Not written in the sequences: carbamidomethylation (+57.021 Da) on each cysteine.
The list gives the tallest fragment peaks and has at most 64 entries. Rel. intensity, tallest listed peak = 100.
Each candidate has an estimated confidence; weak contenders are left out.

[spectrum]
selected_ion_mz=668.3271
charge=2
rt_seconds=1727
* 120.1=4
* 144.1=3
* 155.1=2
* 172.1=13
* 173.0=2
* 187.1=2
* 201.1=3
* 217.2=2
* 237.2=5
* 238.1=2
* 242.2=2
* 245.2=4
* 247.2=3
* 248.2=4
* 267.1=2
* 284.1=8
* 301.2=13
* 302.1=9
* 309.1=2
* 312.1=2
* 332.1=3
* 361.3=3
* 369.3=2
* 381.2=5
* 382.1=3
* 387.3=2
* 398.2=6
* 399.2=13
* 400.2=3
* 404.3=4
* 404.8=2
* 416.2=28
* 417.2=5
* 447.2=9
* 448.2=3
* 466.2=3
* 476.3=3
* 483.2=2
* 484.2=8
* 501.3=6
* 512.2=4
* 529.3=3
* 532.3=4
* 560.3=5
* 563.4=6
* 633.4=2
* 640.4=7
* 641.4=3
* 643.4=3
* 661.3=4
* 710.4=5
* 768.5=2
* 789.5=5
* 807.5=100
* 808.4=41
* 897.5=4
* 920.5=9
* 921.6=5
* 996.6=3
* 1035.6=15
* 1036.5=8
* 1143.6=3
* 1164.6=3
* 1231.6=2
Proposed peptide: NGEDIPFSDLTK (prob. 0.99)
Modifications: none | Mass error: +3.2 ppm | Explained intensity: 72% | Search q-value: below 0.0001 | Source protein: Hemerythrin-like domain-containing protein (Nmar_1353, A9A2L0) | Species: Nitrosopumilus maritimus | Measured neutral mass: 1334.640 Da
Peaks accounted for: y(2) (248.2); y(3) (361.3); y(4) (476.3); y(5) (563.4); y(6) (710.4); y(7) (807.5); y(7)++ (404.3); y(8) (920.5); y(9) (1035.6); y(10) (1164.6); b(2) (172.1); b(3) (301.2); b(4) (416.2); b(5) (529.3); y(7)-H2O (789.5); b(2)-NH3 (155.1); b(3)-NH3 (284.1); b(4)-H2O (398.2); b(4)-NH3 (399.2); b(5)-NH3 (512.2); a(2) (144.1); a(5) (501.3); immonium F (120.1); b(4)-NH3 13C (400.2); b(4) 13C (417.2); y(7) 13C (808.4); y(8) 13C (921.6); y(9) 13C (1036.5)

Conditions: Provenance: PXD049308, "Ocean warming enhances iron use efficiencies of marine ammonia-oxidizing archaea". Source organism: Nitrosopumilus maritimus SCM1. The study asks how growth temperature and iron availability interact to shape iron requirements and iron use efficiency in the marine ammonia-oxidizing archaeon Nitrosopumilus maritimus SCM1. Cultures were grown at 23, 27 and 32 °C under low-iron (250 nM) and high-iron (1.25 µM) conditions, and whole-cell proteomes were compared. Sample details: strain: SCM1; material: whole cells; medium: trace metal clean medium with 1 mM ammonia. The enzyme used for digestion was trypsin. Data were collected on Orbitrap Fusion. Expect fragment mass errors of up to 0.5 m/z.